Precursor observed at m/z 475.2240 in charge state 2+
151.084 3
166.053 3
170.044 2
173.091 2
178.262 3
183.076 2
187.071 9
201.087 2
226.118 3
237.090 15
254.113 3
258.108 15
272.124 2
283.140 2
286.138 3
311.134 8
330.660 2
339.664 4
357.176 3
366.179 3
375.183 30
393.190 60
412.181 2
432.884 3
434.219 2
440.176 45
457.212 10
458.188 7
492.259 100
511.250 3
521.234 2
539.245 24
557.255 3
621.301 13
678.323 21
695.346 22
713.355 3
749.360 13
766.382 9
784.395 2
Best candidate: EAQEVRAM(ox)
Assignment confidence: 0.70
Alternative assignments: anything else [0.30]
What each peak is: 166.053 = y1, 237.090 = y2, 393.190 = y3, 492.259 = y4, 621.301 = y5, 749.360 = y6, 375.183 = y6^2, 201.087 = b2, 458.188 = b4, 557.255 = b5, 713.355 = b6, 784.395 = b7, 366.179 = y6-H2O^2, 183.076 = b2-H2O, 311.134 = b3-H2O, 440.176 = b4-H2O, 539.245 = b5-H2O, 695.346 = b6-H2O, 766.382 = b7-H2O, 173.091 = a2, 258.108 = internal QE, 357.176 = internal QEV

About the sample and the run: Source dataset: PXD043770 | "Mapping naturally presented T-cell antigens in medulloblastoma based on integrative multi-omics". Material from Homo sapiens was analysed. Experimental condition: material: brain tumor tissue; clinical group: medulloblastoma; extract: HLA class I immunoprecipitation (W6/32). Enzyme field: none; sample not digested. Run on Orbitrap Fusion Lumos, fragmented with CID.